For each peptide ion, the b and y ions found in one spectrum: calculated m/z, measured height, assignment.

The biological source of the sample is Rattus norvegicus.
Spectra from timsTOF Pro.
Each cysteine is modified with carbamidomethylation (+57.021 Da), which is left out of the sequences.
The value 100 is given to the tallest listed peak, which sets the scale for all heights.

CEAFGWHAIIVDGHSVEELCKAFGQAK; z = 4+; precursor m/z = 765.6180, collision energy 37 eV
	290.081;43% = b2
	361.118;40% = b3
	375.219;55% = y7++
	444.677;66% = b7++
	455.234;16% = y8++
	480.195;88% = b8++
	536.737;77% = b9++
	550.298;100% = y5
	593.279;57% = b10++
	621.336;10% = y6
	690.353;30% = y12++
	749.430;16% = y7
	751.287;35% = b6
	797.367;73% = b14++
	802.398;63% = y14++
	840.883;50% = b15++
	888.346;29% = b7
	937.957;37% = y17++
	994.499;37% = y18++
	1022.545;21% = y9
	1072.467;16% = b9
	1086.560;58% = y20++
	1151.588;46% = y10
	1156.017;48% = b20++
	1280.630;38% = y11
	1379.699;7% = y12

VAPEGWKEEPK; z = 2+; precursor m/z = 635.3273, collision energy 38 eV
	244.166;100% = y2
	502.251;72% = y4
	630.346;83% = y5
	816.425;48% = y6
	873.446;80% = y7
	1099.542;80% = y9
	1170.579;49% = y10

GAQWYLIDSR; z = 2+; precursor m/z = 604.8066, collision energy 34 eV
	257.124;55% = b3
	377.178;31% = y3
	443.204;21% = b4
	490.262;25% = y4
	603.346;48% = y5
	719.351;30% = b6
	766.409;30% = y6
	832.435;6% = b7
	952.489;100% = y7

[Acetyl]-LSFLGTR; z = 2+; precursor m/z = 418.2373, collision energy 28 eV
	243.134;44% = b2
	276.167;36% = y2
	333.188;48% = y3
	390.202;41% = b3
	446.272;20% = y4
	503.286;39% = b4
	560.308;20% = b5
	593.341;100% = y5

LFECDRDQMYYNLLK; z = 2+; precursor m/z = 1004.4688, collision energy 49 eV
	260.197;94% = y2
	261.160;51% = b2
	373.281;94% = y3
	487.324;64% = y4
	650.387;60% = y5
	665.260;49% = b5
	813.451;89% = y6
	936.388;100% = b7
	1064.447;32% = b8
	1072.550;11% = y8
	1195.487;49% = b9
	1358.550;11% = b10
	1635.657;58% = b12

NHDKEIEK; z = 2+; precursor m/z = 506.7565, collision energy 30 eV
	389.239;43% = y3
	518.282;65% = y4
	624.274;100% = b5
	646.377;65% = y5
	737.358;41% = b6
	761.404;59% = y6
	866.400;54% = b7

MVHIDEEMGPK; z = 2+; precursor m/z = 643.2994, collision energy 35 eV
	368.175;79% = b3
	481.259;100% = b4
	596.286;57% = b5
	690.313;84% = y6
	805.340;79% = y7
	854.371;55% = b7
	918.424;11% = y8
	985.412;29% = b8
	1042.433;91% = b9
	1055.483;96% = y9

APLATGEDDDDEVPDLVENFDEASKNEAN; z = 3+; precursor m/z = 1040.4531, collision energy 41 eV
	204.098;100% = y2
	447.183;65% = y4
	575.278;90% = y5
	662.310;53% = y6
	733.348;46% = y7
	733.823;60% = y13++
	870.384;64% = b9
	945.939;93% = y17++
	977.417;74% = y9
	1229.480;69% = b12
	1328.549;53% = b13
	1653.713;70% = b16

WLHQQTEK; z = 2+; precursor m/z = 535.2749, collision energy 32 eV
	276.155;40% = y2
	377.203;35% = y3
	437.230;71% = b3
	505.262;38% = y4
	565.288;24% = b4
	633.320;100% = y5
	693.347;17% = b5
	770.379;93% = y6
	794.394;23% = b6
	883.463;21% = y7
	923.437;17% = b7

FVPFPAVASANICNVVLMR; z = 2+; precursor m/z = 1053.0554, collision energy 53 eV
	344.197;100% = b3
	419.243;20% = y3
	518.312;32% = y4
	588.318;40% = b5
	659.355;26% = b6
	758.424;26% = b7
	829.461;52% = b8
	891.454;41% = y7
	1118.581;45% = y9
	1189.618;54% = y10
	1276.650;30% = y11

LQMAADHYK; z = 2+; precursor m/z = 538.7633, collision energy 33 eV
	242.150;41% = b2
	310.176;24% = y2
	447.235;59% = y3
	633.299;52% = y5
	704.336;57% = y6
	835.377;100% = y7
	930.414;14% = b8
	963.435;31% = y8